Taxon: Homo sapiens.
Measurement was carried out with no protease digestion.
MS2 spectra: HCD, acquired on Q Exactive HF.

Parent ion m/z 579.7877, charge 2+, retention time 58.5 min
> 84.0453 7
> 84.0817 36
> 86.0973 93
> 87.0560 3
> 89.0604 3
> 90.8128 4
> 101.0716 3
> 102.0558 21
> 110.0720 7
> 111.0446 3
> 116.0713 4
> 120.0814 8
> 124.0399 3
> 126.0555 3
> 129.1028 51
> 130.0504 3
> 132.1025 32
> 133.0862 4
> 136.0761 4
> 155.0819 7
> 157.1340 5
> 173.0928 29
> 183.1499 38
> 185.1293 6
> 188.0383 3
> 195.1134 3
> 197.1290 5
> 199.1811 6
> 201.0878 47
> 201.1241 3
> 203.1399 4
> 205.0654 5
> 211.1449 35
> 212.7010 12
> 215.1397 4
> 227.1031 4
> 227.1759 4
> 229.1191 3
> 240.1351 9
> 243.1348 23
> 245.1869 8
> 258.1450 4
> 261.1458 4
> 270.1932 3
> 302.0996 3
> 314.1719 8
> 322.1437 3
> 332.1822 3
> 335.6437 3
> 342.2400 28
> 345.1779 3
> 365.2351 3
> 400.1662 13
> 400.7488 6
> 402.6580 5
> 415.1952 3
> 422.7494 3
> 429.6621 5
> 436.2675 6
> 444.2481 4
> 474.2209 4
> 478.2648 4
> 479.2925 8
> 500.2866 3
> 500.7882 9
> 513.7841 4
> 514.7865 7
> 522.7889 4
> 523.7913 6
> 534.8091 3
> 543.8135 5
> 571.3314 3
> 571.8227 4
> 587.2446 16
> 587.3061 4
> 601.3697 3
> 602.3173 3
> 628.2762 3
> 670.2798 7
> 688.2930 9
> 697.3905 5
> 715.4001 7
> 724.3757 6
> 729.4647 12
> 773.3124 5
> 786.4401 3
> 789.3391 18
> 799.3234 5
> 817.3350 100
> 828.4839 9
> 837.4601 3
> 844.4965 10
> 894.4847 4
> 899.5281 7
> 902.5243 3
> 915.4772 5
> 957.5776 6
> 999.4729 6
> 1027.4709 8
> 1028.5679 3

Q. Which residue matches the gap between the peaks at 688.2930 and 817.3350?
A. The gap amounts to 129.0420; the matching residue is glutamate (E) at residue mass 129.0426.

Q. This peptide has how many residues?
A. 10 amino acid residues.

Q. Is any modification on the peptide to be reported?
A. None to report.

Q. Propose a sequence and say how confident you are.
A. REEGDTEPLL
Assignment confidence: secure
Other candidates: none

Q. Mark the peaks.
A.
b7+ 817.3350
immonium L/I 86.0973
y1+ 132.1025
y3+ 342.2400
immonium E 102.0558
a7+ 789.3391
b5+ 587.2446
b7-H2O++ 400.1662
b6+ 688.2930
y2+ 245.1869
b9+ 1027.4709
immonium E-H2O 84.0453
b6-H2O+ 670.2798
a9+ 999.4729
b7-H2O+ 799.3234
y2-H2O+ 227.1759
b6-H2O++ 335.6437
b3+ 415.1952
internal EGD 302.0996
Likely also present: KESEKIIAEL, charge 2, m/z 580.34; its peaks: b2+ 258.1450, y2+ 261.1458, y3+ 332.1822, b3+ 345.1779, b4+ 474.2209, b5+ 602.3173, b6+ 715.4001, b7+ 828.4839, b8+ 899.5281, y8+ 902.5243, b9+ 1028.5679